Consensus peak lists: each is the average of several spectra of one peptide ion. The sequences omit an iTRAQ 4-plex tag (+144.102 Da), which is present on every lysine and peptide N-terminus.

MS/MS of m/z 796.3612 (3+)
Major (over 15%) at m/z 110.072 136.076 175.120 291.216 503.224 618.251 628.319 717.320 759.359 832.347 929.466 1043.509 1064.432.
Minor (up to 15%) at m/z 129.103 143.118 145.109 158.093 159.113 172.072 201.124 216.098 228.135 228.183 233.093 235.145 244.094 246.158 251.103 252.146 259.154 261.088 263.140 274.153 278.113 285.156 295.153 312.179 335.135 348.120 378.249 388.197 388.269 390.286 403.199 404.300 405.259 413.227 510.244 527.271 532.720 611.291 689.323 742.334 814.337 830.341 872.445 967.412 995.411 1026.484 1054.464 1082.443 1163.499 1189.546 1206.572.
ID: ENDDVDYSVYNGIMTNTHR
Chance of being right: 0.99
Modifications: only the fixed ones
Chemical formula: C97[13C]3H151N28[15N]O37S
Calculated monoisotopic mass: 2386.0617 Da
Share of listed intensity explained: 84%
Bond coverage: 18 of 18
Residues the ladder does not order: none
Interpreted peaks:
ion	m/z
immonium Y	136.076
b6	832.347
b4	618.251
y6	759.359
b5	717.320
y1	175.120
b8-H2O	1064.432
b3	503.224
y8	929.466
immonium H	110.072
y5	628.319
y9	1043.509
intact tag	145.109
y10	1206.572
b7	995.411
b1	274.153
int MT	233.093
int YNG	335.135
b8	1082.443
y4	527.271
int NG	172.072
y2	312.179
int YN	278.113
a1	246.158
int YS	251.103
y7	872.445
b9-H2O	1163.499
y2-NH3	295.153
int GIMT	403.199
y3	413.227
y10-NH3	1189.546
y9-NH3	1026.484
b2	388.197
y6-NH3	742.334
int NGI	285.156
b6-H2O	814.337
y4-NH3	510.244
int VY	263.140
y1-NH3	158.093
int TN	216.098
int VY-CO	235.145
y5-NH3	611.291
a7	967.412
a5	689.323

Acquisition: The sample analysed here came from Plasmodium falciparum. Fragmentation type: HCD.